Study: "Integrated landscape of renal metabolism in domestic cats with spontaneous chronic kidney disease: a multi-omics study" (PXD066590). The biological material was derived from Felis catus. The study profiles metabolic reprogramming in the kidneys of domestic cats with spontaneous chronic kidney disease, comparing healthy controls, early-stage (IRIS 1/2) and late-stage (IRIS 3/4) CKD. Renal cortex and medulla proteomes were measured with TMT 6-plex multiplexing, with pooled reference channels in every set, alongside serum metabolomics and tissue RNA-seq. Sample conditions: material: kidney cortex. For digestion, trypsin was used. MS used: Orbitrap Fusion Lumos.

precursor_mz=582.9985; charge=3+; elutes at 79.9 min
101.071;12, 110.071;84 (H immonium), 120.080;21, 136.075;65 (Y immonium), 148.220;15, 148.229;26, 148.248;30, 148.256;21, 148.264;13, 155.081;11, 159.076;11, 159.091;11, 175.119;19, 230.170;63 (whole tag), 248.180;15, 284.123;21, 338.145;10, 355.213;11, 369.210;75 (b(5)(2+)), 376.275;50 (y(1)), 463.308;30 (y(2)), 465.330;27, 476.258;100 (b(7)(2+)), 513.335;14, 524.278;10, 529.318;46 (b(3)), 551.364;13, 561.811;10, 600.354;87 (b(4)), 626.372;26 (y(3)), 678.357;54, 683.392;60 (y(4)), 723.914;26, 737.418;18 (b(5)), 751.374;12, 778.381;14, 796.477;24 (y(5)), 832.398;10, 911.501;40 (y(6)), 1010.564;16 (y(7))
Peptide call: [TMT6plex]-ALN[Deamidated]AHVDLGYSK[TMT6plex]
Probability correct: 0.98
Theoretical neutral mass: 1745.9718 Da | Matched intensity: 64% | Backbone bonds with an ion: 9 of 11 | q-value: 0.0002 | Protein's organism: Felis catus | Order not fixed by the main ion series: A1-N3